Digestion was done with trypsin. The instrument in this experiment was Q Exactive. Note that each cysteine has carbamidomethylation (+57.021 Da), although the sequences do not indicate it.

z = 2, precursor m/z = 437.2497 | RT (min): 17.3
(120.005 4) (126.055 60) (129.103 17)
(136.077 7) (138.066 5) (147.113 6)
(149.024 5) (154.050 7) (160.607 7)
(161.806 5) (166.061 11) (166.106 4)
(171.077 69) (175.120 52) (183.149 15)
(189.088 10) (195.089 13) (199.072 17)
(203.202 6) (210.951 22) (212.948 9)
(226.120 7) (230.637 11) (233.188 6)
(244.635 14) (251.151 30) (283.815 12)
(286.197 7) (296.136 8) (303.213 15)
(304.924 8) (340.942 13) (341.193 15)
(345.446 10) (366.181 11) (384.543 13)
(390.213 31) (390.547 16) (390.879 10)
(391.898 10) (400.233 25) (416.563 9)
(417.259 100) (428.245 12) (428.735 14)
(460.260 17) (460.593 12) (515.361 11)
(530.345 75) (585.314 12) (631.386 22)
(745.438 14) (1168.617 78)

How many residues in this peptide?
It contains 7 residues.

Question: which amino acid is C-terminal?
That is arginine (R).

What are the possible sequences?
- QNTINKR (0.99)

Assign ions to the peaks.
175.120	y1
303.213	y2
341.193	b6-H2O++
400.233	y3-NH3
417.259	y3
428.245	precursor-H2O++
428.735	precursor-NH3++
530.345	y4
631.386	y5
745.438	y6

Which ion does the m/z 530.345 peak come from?
That's y4 at m/z 530.345, in other words the last 4 residues (INKR), charge 1+.

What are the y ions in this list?
y1, y2, y3, y4, y5 and y6.

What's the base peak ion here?
Ion y3 is the peak at m/z 417.259: the last 3 residues (NKR), charge 1+.

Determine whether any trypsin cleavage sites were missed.
The missed-cleavage count is 1, with no cut after K6.